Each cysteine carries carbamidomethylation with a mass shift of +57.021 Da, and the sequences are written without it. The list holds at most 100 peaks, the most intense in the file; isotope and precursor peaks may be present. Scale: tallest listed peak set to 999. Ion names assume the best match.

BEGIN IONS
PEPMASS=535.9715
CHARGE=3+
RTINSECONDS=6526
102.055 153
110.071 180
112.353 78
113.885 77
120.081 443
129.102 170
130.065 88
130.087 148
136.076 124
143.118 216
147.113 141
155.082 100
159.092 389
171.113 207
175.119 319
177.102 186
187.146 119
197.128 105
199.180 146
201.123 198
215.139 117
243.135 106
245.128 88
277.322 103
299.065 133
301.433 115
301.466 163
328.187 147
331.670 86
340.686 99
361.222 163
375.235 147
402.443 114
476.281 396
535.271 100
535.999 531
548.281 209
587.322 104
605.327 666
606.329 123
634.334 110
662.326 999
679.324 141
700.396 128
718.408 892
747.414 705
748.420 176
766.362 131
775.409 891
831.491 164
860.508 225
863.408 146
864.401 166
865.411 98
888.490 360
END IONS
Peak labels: y1 +R (175.119); y3 +LS (375.235); y4 +T (476.281); y5 +E (605.327); y6 +L (718.408); y7 +L (831.491); b4 (548.281); b5 +N (662.326); b5++ (331.670); b6 +I (775.409); b7 +L (888.490); y2-NH3 (245.128); y5-H2O (587.322); y6-H2O (700.396); a5 (634.334); a6 (747.414); internal TL-H2O (197.128); internal LS (201.123); internal TL (215.139); internal LE (243.135); imm. E (102.055); imm. Y (136.076); y5 isotope (606.329); a6 isotope (748.420)
Best candidate: VREYNILLETLSR
Certainty: confident, 99%
Competing matches: n/a
Modifications: none
Chemical formula: C71H120N20O22
Calculated monoisotopic mass: 1604.8886 Da
Precursor neutral mass: 1604.893 Da
Residues whose order the peaks leave open: V1-Y4, L11-S12

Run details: The sample under study is from Sus scrofa domesticus. Digestion was done with trypsin. These are HCD spectra acquired on Q Exactive HF.